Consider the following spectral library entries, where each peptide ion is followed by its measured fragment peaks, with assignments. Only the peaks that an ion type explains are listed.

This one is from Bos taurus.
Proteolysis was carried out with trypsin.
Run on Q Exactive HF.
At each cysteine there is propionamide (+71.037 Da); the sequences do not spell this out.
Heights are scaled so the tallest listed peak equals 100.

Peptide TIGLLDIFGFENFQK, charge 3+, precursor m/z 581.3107
120.08/100 = immonium F
129.10/8 = y1-H2O
143.12/6 = int(IG-CO)
147.11/6 = y1
171.11/5 = int(IG)
177.10/10 = int(FG-CO)
187.14/33 = a2
205.10/6 = int(FG)
215.14/7 = b2
258.15/6 = y2-NH3
272.16/5 = b3
284.20/5 = int(IGL)
399.22/11 = int(GLLD)
422.24/5 = y3
536.28/10 = y4
595.34/6 = b6-H2O
613.36/9 = b6
665.32/11 = y5
708.43/8 = b7-H2O
726.44/5 = b7
812.40/10 = y6
869.41/23 = y7
1016.48/13 = y8
Certainty: near certain

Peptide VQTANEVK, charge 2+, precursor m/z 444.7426
72.08/100 = immonium V
74.06/2 = immonium T
84.04/5 = immonium E-H2O
84.08/16 = immonium K-NH3
101.07/4 = immonium Q
102.06/3 = immonium E
129.10/23 = y1-H2O
130.09/4 = y1-NH3
147.11/13 = y1
200.14/4 = a2
211.11/15 = b2-NH3
228.13/18 = b2
246.18/11 = y2
287.14/2 = int(TAN)
329.19/2 = b3
343.16/4 = int(NEV)
357.21/2 = y3-H2O
386.20/18 = y7-H2O^2+
416.18/7 = int(TANE)
489.26/4 = y4
560.31/8 = y5
661.35/30 = y6
771.39/2 = y7-H2O
772.39/5 = y7-NH3
789.42/2 = y7
Certainty: near certain